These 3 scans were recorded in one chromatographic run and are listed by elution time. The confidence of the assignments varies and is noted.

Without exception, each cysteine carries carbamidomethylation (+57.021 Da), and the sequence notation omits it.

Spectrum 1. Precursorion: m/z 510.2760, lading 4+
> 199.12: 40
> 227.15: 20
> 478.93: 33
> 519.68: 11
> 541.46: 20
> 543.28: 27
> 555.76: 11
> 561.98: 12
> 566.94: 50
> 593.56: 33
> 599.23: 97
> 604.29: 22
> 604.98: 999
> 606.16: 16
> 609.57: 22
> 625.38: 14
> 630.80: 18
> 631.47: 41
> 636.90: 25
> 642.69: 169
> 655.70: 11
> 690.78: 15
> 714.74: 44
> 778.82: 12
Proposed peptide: IINAAKGSSN[Deamidated]SYAIKKKDE (0.80); alternatively IIN[Deamidated]AAKGSSNSYAIKKKDE (0.10)
Peak labels (best match):
> 199.12: 40 <a2>
> 227.15: 20 <unassigned>
> 478.93: 33 <unassigned>
> 519.68: 11 <unassigned>
> 541.46: 20 <y9++>
> 543.28: 27 <y15+++>
> 555.76: 11 <unassigned>
> 561.98: 12 <unassigned>
> 566.94: 50 <y16+++>
> 593.56: 33 <unassigned>
> 599.23: 97 <y10++ or y17-NH3+++>
> 604.29: 22 <b12++>
> 604.98: 999 <unassigned>
> 606.16: 16 <unassigned>
> 609.57: 22 <unassigned>
> 625.38: 14 <unassigned>
> 630.80: 18 <unassigned>
> 631.47: 41 <unassigned>
> 636.90: 25 <unassigned>
> 642.69: 169 <y11++ or y18+++>
> 655.70: 11 <unassigned>
> 690.78: 15 <unassigned>
> 714.74: 44 <y13++>
> 778.82: 12 <unassigned>

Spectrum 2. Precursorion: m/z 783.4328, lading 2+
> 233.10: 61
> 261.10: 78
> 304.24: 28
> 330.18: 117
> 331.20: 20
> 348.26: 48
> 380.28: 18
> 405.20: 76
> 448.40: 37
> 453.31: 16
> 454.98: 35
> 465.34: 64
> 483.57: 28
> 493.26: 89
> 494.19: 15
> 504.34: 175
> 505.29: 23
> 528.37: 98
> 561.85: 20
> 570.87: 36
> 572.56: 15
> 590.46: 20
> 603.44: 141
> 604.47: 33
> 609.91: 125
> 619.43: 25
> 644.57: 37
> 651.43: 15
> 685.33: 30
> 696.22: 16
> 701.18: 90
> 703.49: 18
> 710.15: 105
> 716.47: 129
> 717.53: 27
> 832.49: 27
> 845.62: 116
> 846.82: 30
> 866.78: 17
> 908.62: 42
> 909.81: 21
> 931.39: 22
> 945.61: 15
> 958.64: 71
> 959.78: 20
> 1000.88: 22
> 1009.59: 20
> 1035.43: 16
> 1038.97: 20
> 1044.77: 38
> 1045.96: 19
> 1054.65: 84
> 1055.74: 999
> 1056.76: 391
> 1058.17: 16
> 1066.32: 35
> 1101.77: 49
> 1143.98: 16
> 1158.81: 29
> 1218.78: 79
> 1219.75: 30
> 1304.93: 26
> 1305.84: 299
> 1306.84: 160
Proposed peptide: FISYPIQ[Deamidated]LVVTRE (0.99)
Modified residues: deamidation on Q7 | Elemental formula: C74H116N16O21 | Precursor error: +0.6 ppm | Protein's organism: Schizosaccharomyces pombe
Peak labels:
> 233.10: 61 <a2>
> 261.10: 78 <b2>
> 304.24: 28 <y2>
> 330.18: 117 <b3-H2O>
> 331.20: 20 <unassigned>
> 348.26: 48 <b3>
> 380.28: 18 <unassigned>
> 405.20: 76 <y3>
> 448.40: 37 <unassigned>
> 453.31: 16 <unassigned>
> 454.98: 35 <unassigned>
> 465.34: 64 <unassigned>
> 483.57: 28 <unassigned>
> 493.26: 89 <b4-H2O>
> 494.19: 15 <b4-H2O M+1>
> 504.34: 175 <y4>
> 505.29: 23 <y4 M+1>
> 528.37: 98 <y9++>
> 561.85: 20 <unassigned>
> 570.87: 36 <unassigned>
> 572.56: 15 <unassigned>
> 590.46: 20 <unassigned>
> 603.44: 141 <y5>
> 604.47: 33 <y5 M+1>
> 609.91: 125 <y10++>
> 619.43: 25 <unassigned>
> 644.57: 37 <unassigned>
> 651.43: 15 <unassigned>
> 685.33: 30 <unassigned>
> 696.22: 16 <unassigned>
> 701.18: 90 <y12-H2O++ or b12-H2O++>
> 703.49: 18 <b6-H2O>
> 710.15: 105 <y12++ or b12++>
> 716.47: 129 <y6>
> 717.53: 27 <y6 M+1>
> 832.49: 27 <b7-H2O>
> 845.62: 116 <y7>
> 846.82: 30 <y7 M+1>
> 866.78: 17 <unassigned>
> 908.62: 42 <unassigned>
> 909.81: 21 <unassigned>
> 931.39: 22 <unassigned>
> 945.61: 15 <b8-H2O>
> 958.64: 71 <y8>
> 959.78: 20 <y8 M+1>
> 1000.88: 22 <unassigned>
> 1009.59: 20 <unassigned>
> 1035.43: 16 <unassigned>
> 1038.97: 20 <unassigned>
> 1044.77: 38 <b9-H2O>
> 1045.96: 19 <b9-H2O M+1>
> 1054.65: 84 <unassigned>
> 1055.74: 999 <y9>
> 1056.76: 391 <y9 M+1>
> 1058.17: 16 <unassigned>
> 1066.32: 35 <unassigned>
> 1101.77: 49 <unassigned>
> 1143.98: 16 <unassigned>
> 1158.81: 29 <unassigned>
> 1218.78: 79 <y10>
> 1219.75: 30 <y10 M+1>
> 1304.93: 26 <unassigned>
> 1305.84: 299 <y11>
> 1306.84: 160 <y11 M+1>

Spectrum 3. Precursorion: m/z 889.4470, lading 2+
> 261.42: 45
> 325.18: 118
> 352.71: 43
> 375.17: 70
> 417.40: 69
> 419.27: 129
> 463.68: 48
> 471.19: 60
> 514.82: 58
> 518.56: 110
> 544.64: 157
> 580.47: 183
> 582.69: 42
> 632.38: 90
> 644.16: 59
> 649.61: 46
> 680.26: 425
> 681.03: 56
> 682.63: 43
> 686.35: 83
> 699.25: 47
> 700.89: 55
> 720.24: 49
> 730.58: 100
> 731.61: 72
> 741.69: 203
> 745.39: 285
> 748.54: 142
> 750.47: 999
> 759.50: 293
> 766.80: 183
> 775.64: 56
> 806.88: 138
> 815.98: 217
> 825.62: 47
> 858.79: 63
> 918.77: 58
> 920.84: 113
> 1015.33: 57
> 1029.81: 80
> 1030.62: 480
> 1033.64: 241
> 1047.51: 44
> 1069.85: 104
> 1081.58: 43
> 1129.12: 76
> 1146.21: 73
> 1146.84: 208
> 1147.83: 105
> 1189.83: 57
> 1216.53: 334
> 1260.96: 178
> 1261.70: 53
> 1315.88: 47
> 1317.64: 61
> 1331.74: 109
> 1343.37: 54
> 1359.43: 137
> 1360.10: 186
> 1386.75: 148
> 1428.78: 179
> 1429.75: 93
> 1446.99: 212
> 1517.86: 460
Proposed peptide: VTFDVDAN[Deamidated]GILNVSALE (0.98)
Modified residues: deamidation on N8 | Elemental formula: C78H124N18O29 | Precursor error: +0.7 ppm
Peak labels:
> 261.42: 45 <y2>
> 325.18: 118 <unassigned>
> 352.71: 43 <unassigned>
> 375.17: 70 <unassigned>
> 417.40: 69 <unassigned>
> 419.27: 129 <y4>
> 463.68: 48 <unassigned>
> 471.19: 60 <unassigned>
> 514.82: 58 <unassigned>
> 518.56: 110 <y5>
> 544.64: 157 <unassigned>
> 580.47: 183 <unassigned>
> 582.69: 42 <unassigned>
> 632.38: 90 <y6>
> 644.16: 59 <unassigned>
> 649.61: 46 <a6>
> 680.26: 425 <unassigned>
> 681.03: 56 <unassigned>
> 682.63: 43 <unassigned>
> 686.35: 83 <unassigned>
> 699.25: 47 <unassigned>
> 700.89: 55 <unassigned>
> 720.24: 49 <unassigned>
> 730.58: 100 <b7-H2O>
> 731.61: 72 <unassigned>
> 741.69: 203 <unassigned>
> 745.39: 285 <y7>
> 748.54: 142 <b7>
> 750.47: 999 <unassigned>
> 759.50: 293 <unassigned>
> 766.80: 183 <unassigned>
> 775.64: 56 <unassigned>
> 806.88: 138 <unassigned>
> 815.98: 217 <unassigned>
> 825.62: 47 <unassigned>
> 858.79: 63 <y8>
> 918.77: 58 <unassigned>
> 920.84: 113 <unassigned>
> 1015.33: 57 <unassigned>
> 1029.81: 80 <unassigned>
> 1030.62: 480 <y10>
> 1033.64: 241 <b10>
> 1047.51: 44 <unassigned>
> 1069.85: 104 <unassigned>
> 1081.58: 43 <unassigned>
> 1129.12: 76 <unassigned>
> 1146.21: 73 <unassigned>
> 1146.84: 208 <b11>
> 1147.83: 105 <b11 M+1>
> 1189.83: 57 <unassigned>
> 1216.53: 334 <y12>
> 1260.96: 178 <b12>
> 1261.70: 53 <unassigned>
> 1315.88: 47 <y13>
> 1317.64: 61 <unassigned>
> 1331.74: 109 <a13>
> 1343.37: 54 <unassigned>
> 1359.43: 137 <unassigned>
> 1360.10: 186 <unassigned>
> 1386.75: 148 <unassigned>
> 1428.78: 179 <b14-H2O>
> 1429.75: 93 <b14-H2O M+1>
> 1446.99: 212 <b14>
> 1517.86: 460 <b15>

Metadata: In terms of species, the sample is from Schizosaccharomyces pombe OY26. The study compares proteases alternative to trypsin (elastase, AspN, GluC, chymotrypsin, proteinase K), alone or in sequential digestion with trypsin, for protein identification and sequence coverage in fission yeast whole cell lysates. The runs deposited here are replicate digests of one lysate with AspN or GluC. The sample: strain: oy26; material: whole cell lysate; extract: in-gel digest with GluC. Protease for the digest: Glu-C. Data were collected with CID fragmentation on LTQ Orbitrap Elite. Fragment tolerance: 0.5 m/z.